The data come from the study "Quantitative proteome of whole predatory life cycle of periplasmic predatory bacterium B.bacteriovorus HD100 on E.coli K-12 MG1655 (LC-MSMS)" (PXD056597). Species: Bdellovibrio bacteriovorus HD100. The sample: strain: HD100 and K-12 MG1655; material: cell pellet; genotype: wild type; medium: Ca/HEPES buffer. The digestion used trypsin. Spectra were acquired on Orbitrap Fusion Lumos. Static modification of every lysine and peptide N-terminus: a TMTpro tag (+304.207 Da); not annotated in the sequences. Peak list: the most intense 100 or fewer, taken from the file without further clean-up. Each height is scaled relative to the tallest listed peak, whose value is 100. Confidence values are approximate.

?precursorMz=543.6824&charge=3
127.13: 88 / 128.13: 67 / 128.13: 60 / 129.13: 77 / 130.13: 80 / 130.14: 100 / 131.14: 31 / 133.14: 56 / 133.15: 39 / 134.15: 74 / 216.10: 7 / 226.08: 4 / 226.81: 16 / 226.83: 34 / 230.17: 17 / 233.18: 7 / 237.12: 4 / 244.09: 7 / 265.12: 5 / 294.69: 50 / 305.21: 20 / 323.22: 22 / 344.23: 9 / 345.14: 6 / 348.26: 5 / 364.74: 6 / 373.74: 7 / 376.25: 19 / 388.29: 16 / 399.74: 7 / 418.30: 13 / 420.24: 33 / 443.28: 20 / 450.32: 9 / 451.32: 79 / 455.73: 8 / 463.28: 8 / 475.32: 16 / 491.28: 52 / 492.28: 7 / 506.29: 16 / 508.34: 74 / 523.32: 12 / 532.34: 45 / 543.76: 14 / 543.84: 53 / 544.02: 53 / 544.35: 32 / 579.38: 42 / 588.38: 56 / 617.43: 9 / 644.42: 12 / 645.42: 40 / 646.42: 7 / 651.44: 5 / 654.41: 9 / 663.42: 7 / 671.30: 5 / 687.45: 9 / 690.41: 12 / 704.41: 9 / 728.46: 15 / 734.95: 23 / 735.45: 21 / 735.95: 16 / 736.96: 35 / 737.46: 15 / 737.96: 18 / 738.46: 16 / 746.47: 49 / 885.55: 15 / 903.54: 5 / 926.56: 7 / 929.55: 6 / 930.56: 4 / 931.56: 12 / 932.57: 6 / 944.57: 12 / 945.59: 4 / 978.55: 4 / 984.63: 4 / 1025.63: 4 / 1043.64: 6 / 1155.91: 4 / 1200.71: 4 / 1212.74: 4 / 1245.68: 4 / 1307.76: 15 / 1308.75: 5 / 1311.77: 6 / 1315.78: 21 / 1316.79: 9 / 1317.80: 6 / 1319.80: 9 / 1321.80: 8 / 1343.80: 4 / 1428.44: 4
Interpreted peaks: y1 +K = 451.32, y2 +H = 588.38, y2(2+) = 294.69, y3 +V = 687.45, y3(2+) = 344.23, b1 +A = 376.25, b2 +V = 475.32, b3 +G = 532.34, b4 +L = 645.42, a1 = 348.26, a4 = 617.43, intact tag = 305.21, tag reporter = 127.13, tag reporter = 128.13, tag reporter = 128.13, tag reporter = 129.13, tag reporter = 130.13, tag reporter = 130.14, tag reporter = 131.14, tag reporter = 133.14, tag reporter = 133.15, tag reporter = 134.15
Peptide call: AVGLSPIVHK
Probability: 0.99
Formula: C63[13C]14H131N15[15N]4O18; Monoisotopic mass: 1628.0271 Da; Protein's organism: Bdellovibrio bacteriovorus; Stretches of unproven order: S5-I7